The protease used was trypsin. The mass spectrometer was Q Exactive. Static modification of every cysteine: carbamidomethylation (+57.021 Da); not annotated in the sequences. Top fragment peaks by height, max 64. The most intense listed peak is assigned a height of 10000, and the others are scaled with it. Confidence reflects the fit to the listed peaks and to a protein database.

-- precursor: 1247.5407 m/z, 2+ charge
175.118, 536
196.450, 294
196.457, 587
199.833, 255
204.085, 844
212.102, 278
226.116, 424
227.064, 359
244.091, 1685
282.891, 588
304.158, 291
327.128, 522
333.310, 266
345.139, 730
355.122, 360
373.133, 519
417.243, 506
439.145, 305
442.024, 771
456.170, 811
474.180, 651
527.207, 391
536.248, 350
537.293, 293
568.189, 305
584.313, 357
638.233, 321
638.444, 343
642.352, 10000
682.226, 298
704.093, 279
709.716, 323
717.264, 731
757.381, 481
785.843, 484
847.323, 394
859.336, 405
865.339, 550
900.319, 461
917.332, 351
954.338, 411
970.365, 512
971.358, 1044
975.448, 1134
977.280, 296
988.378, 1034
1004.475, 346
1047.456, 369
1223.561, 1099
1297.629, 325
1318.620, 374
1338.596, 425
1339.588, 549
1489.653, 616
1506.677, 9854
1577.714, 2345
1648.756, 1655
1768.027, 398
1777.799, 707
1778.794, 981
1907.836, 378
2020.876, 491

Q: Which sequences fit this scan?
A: DQTENEEAAPADTFSMDPQLER [0.99]

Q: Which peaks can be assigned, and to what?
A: 642.352 -> y5; 1506.677 -> y13; 1577.714 -> y14; 244.091 -> b2; 1648.756 -> y15; 975.448 -> y8; 1223.561 -> y10; 971.358 -> b9-17; 988.378 -> b9; 1778.794 -> y16 iso1; 456.170 -> b4-18; 717.264 -> b6; 345.139 -> b3; 1777.799 -> y16; 474.180 -> b4; 1489.653 -> y13-17; 1339.588 -> y11 iso1; 175.118 -> y1; 327.128 -> b3-18; 373.133 -> ENE internal; 970.365 -> b9-18; 417.243 -> y3; 2020.876 -> y18; 757.381 -> y6; 900.319 -> b8-17; 1338.596 -> y11; 226.116 -> PQ internal; 355.122 -> ENE-18 internal; 227.064 -> b2-17; 304.158 -> y2